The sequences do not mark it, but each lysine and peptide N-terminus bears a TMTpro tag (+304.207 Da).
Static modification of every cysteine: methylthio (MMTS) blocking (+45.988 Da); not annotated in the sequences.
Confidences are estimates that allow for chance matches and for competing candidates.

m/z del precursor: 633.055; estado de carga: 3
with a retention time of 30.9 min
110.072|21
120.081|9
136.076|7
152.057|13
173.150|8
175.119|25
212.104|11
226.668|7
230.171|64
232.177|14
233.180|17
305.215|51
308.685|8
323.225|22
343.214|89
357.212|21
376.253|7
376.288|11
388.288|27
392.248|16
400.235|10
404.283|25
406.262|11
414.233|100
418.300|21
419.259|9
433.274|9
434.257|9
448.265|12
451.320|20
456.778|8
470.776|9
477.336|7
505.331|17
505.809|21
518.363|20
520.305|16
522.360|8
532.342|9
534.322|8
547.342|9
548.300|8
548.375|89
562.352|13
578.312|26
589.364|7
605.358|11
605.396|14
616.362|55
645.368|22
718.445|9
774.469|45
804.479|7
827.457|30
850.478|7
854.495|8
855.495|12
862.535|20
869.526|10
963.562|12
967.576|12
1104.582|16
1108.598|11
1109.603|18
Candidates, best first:
* SADKIPEPK (99%)
Molecular formula: C67[13C]21H148N14[15N]6O24; Calculated mass: 1896.1502 Da; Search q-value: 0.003; Precursor neutral mass: 1896.143 Da; Residues the ladder does not order: A2-D3, P6-E7
Fragment annotation:
  548.375 y2
  305.215 whole tag
  774.469 y4
  578.312 b3
  505.809 b4++
  451.320 y1
  392.248 b1
  562.352 b5++

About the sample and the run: Sample: Homo sapiens. The sample: strain: LNCaP; material: nuclear lysate. Enzyme used for proteolysis: trypsin. The mass spectrometer used was Orbitrap Exploris 480, with HCD as the fragmentation method.